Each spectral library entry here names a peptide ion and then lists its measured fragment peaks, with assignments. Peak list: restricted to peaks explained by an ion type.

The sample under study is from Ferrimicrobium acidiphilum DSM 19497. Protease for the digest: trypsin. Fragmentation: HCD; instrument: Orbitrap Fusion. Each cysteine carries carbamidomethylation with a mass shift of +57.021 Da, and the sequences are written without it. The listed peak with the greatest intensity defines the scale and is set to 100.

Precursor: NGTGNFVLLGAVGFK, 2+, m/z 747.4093
129.102  2% y1-H2O
130.086  3% y1-NH3
147.112  7% y1
172.071  12% b2
255.109  5% b3-H2O
256.094  4% b3-NH3
273.119  13% b3
294.180  5% y2
312.128  6% b4-H2O
351.203  18% y3
420.184  4% int(TGNF)
426.175  4% b5-H2O
427.157  15% b5-NH3
450.271  16% y4
521.309  8% y5
574.226  25% b6-NH3
574.328  5% y11-NH3++
578.330  65% y6
591.251  13% b6
652.867  6% y13-H2O++
673.295  15% b7-NH3
691.414  48% y7
738.400  9% prec-H2O++
786.382  8% b8-NH3
804.499  100% y8
903.566  88% y9
1050.634  41% y10
1164.672  21% y11
1221.697  51% y12
1222.700  53% y12 isotope
Match probability: 99%

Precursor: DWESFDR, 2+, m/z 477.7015
102.055  2% imm(E)
112.087  2% imm(R-NH3)
120.080  3% imm(F)
158.094  2% y1-NH3
159.091  4% imm(W)
175.119  22% y1
207.114  1% int(SF-CO)
217.082  1% int(ES)
235.107  2% int(SF)
263.102  2% int(FD)
273.120  5% y2-NH3
274.119  74% a2
284.103  15% b2-H2O
290.146  3% y2
302.113  19% b2
411.674  2% y6-NH3++
413.143  1% b3-H2O
420.189  3% y6++
431.154  1% b3
437.215  9% y3
506.234  2% y4-H2O
507.222  3% y4-NH3
524.247  60% y4
635.279  22% y5-H2O
653.289  100% y5
Match probability: 99%

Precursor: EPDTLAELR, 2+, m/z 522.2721
102.054  1% a1
175.118  12% y1
185.091  2% int(PD-CO)
189.087  14% int(DT-CO)
199.071  3% int(DT-H2O)
199.109  2% a2
209.091  18% b2-H2O
213.087  2% int(PD)
217.082  7% int(DT)
288.203  24% y2
324.118  5% b3-H2O
400.221  5% y3-NH3
417.245  26% y3
425.166  39% b4-H2O
457.752  8% y8++
470.271  3% y4-H2O
488.283  100% y4
538.252  7% b5-H2O
601.366  48% y5
609.293  6% b6-H2O
702.415  12% y6
799.433  3% y7-H2O
817.441  26% y7
Match probability: 99%

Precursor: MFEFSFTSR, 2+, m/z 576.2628
120.081  15% imm(F)
158.094  1% y1-NH3
175.119  4% y1
231.113  3% int(FT-H2O)
235.108  2% int(FS)
249.123  9% int(FT)
251.121  92% a2
259.107  1% int(FE-H2O)
262.152  4% y2
277.118  11% int(FE)
279.116  25% b2
363.200  7% y3
364.149  2% int(EFS)
408.159  13% b3
510.267  14% y4
597.300  40% y5
726.353  2% y6-H2O
744.368  72% y6
855.399  11% y7-H2O
873.409  100% y7
1003.452  3% y8-NH3
1020.477  33% y8
Match probability: 99%